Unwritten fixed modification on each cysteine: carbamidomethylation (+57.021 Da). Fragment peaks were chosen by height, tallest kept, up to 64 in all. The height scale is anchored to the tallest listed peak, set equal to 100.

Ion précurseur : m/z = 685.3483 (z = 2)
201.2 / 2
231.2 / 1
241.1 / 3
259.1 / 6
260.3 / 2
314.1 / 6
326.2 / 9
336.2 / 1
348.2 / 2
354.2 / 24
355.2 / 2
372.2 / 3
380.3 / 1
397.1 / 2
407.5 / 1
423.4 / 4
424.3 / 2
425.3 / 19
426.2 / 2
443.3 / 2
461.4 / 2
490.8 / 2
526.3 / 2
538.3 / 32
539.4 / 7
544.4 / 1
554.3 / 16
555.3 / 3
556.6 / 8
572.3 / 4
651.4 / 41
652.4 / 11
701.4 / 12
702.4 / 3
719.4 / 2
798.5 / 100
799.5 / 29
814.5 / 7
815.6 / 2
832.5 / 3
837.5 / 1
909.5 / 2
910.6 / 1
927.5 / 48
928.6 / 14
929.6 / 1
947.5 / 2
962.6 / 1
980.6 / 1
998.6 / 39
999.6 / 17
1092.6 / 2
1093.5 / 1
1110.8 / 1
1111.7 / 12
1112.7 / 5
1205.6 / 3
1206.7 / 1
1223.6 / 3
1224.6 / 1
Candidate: EEIAEFIDYLK (0.99)
Formula: C64H96N12O21 | Intensity explained: 92% | From protein: ATP-dependent zinc metalloprotease FtsH (ftsH, Q601M7) | Protein's organism: Mesomycoplasma hyopneumoniae | Residues the ladder does not order: Y9-K11
Explained peaks: 231.2 a2 | 241.1 b2-H2O | 259.1 b2 | 326.2 y5^2 | 354.2 b3-H2O | 372.2 b3 | 423.4 y3 | 425.3 b4-H2O | 443.3 b4 | 538.3 y4 | 539.4 y4 13C | 554.3 b5-H2O | 555.3 b5-H2O 13C | 556.6 y9^2 | 572.3 b5 | 651.4 y5 | 652.4 y5 13C | 701.4 b6-H2O | 702.4 b6-H2O 13C | 719.4 b6 | 798.5 y6 | 799.5 y6 13C | 814.5 b7-H2O | 815.6 b7-H2O 13C | 832.5 b7 | 909.5 y7-H2O | 927.5 y7 | 928.6 y7 13C | 947.5 b8 | 998.6 y8 | 999.6 y8 13C | 1092.6 b9-H2O | 1093.5 b9-H2O 13C | 1111.7 y9 | 1112.7 y9 13C | 1205.6 b10-H2O | 1206.7 b10-H2O 13C

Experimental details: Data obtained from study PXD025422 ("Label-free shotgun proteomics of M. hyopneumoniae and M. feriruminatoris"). Species in the dataset: Mesomycoplasma hyopneumoniae 232 and Mycoplasma feriruminatoris. Whole-proteome label-free shotgun comparison of a slow-growing mycoplasma (M. hyopneumoniae) and a fast-growing one (M. feriruminatoris) to study proteome features linked to growth rate. Cells of each species were grown in their own medium, lysed with urea or SDS buffer, with two biological replicates per condition and species. Experimental condition: strain: 232; material: cells; medium: Hayflick medium without glucose with 0.5% sodium pyruvate; time: 48 h growth. The proteins were cleaved with trypsin. The measurements used LTQ Orbitrap Velos as the mass spectrometer and CID for fragmentation. MS2 resolution: low (0.5 m/z tolerance).